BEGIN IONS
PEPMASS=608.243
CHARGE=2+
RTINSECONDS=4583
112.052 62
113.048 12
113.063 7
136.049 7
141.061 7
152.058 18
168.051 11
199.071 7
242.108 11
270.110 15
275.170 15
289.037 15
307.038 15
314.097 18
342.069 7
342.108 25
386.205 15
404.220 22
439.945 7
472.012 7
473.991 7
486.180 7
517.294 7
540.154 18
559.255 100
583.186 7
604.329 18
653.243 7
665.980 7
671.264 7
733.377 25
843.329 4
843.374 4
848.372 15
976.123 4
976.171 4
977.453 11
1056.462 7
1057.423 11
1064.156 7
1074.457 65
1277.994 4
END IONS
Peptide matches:
#1 AS[Phospho]EDESIEQK (99%)
Modified residues: phosphorylation on S2
Backbone bonds with an ion: 6 of 9
Order not shown by the fragments: A1-S2, E3-D4, Q9-K10
What each peak is: 559.255 (precursor-H3PO4++) | 733.377 (y6) | 404.220 (y3) | 604.329 (y5) | 270.110 (b3-H3PO4) | 275.170 (y2) | 386.205 (y3-H2O) | 977.453 (y8) | 517.294 (y4) | 843.329 (b8-H3PO4)

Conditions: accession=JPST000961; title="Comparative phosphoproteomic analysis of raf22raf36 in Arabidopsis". The sample was prepared from Arabidopsis thaliana. Proteolysis: trypsin. Instrument | TripleTOF 5600.